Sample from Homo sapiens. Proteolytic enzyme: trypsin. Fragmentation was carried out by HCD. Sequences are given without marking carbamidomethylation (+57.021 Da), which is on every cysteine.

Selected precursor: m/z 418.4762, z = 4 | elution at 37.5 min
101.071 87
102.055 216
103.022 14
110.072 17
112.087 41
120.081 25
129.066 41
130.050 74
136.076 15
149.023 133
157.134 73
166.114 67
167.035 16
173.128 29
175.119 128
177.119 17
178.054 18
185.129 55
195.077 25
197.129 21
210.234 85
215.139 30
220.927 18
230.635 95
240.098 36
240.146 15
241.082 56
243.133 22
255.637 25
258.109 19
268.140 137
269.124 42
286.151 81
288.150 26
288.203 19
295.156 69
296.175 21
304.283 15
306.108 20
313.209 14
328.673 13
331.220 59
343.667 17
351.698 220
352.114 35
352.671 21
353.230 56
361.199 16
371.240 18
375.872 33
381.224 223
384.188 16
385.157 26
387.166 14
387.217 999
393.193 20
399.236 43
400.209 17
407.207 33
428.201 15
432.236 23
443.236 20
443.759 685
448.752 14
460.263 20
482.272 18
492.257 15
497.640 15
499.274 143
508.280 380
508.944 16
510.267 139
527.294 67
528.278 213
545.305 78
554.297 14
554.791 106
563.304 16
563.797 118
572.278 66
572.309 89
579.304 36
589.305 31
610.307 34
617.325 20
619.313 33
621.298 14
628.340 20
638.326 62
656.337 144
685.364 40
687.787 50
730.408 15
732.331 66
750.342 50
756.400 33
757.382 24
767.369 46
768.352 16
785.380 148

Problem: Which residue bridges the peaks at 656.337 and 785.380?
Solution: The distance between the peaks is 129.043, which fits the residue mass of glutamate (E), 129.043.

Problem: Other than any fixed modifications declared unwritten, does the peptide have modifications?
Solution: No, nothing to report.

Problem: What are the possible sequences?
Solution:
1) ERLEQELALEERR (99%)

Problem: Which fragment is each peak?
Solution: imm(Q) = 101.071 | a1+ = 102.055 | imm(R-NH3) = 112.087 | int(LA-CO) = 157.134 | y2++ = 166.114 | y1+ = 175.119 | int(LA) = 185.129 | int(LE-CO) = 215.139 | y3++ = 230.635 | int(EQ-H2O) = 240.098 | int(LE) = 243.133 | b4-H2O++ = 255.637 | int(EQ) = 258.109 | b2-H2O+ = 268.140 | b2-NH3+ = 269.124 | b2+ = 286.151 | y4++ = 295.156 | y7+++ = 296.175 | y2-H2O+ = 313.209 | b5++ = 328.673 | y2+ = 331.220 | y5++ = 351.698 | a3+ = 371.240 | b3-H2O+ = 381.224 | b6-H2O++ = 384.188 | y6++ = 387.217 | b6++ = 393.193 | b3+ = 399.236 | y3-NH3+ = 443.236 | y7++ = 443.759 | y3+ = 460.263 | y8-H2O++ = 499.274 | y8++ = 508.280 | b4-H2O+ = 510.267 | int(RLEQ) = 527.294 | b4+ = 528.278 | y9-H2O++ = 563.304 | y9-NH3++ = 563.797 | y4-NH3+ = 572.278 | y9++ = 572.309 | y4+ = 589.305 | a5+ = 628.340 | b5-H2O+ = 638.326 | b5+ = 656.337 | y5-NH3+ = 685.364 | y6-NH3+ = 756.400 | a6+ = 757.382 | b6-H2O+ = 767.369 | b6-NH3+ = 768.352 | b6+ = 785.380

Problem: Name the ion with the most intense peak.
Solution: The identity of the m/z 387.217 peak is y6++: the last 6 residues (ALEERR), charge 2+.

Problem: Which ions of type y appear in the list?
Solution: y1, y2, y3, y4, y5, y6, y7, y8 and y9.